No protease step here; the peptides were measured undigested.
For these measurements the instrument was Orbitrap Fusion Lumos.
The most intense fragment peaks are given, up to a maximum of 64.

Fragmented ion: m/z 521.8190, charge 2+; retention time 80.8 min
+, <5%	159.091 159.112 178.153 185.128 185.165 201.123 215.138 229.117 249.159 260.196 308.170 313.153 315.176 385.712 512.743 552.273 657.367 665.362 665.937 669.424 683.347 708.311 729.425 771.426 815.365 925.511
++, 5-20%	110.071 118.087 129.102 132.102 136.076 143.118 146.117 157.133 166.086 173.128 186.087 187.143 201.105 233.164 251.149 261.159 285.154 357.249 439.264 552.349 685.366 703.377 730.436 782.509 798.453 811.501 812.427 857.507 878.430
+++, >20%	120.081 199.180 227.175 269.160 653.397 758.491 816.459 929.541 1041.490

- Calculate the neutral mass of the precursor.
  From (m/z − 1.00728) × 2 we get 1041.623 Da.

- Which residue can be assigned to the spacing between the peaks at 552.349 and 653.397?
  It works out to 101.048, which fits threonine (T) (residue mass 101.048).

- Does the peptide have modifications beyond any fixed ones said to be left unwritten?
  No, none.

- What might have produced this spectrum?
  #1 ILYTLGLHL - confident

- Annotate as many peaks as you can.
  * 110.071 = imm. H
* 132.102 = y1
* 136.076 = imm. Y
* 187.143 = TL-CO internal
* 199.180 = a2
* 215.138 = TL internal
* 227.175 = b2
* 251.149 = y2-H2O
* 269.160 = y2
* 308.170 = GLH internal
* 439.264 = y4
* 552.349 = y5
* 653.397 = y6
* 798.453 = y7-H2O
* 816.459 = y7
* 929.541 = y8

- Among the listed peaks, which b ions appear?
  b2.

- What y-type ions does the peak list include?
  y1, y2, y4, y5, y6, y7 and y8.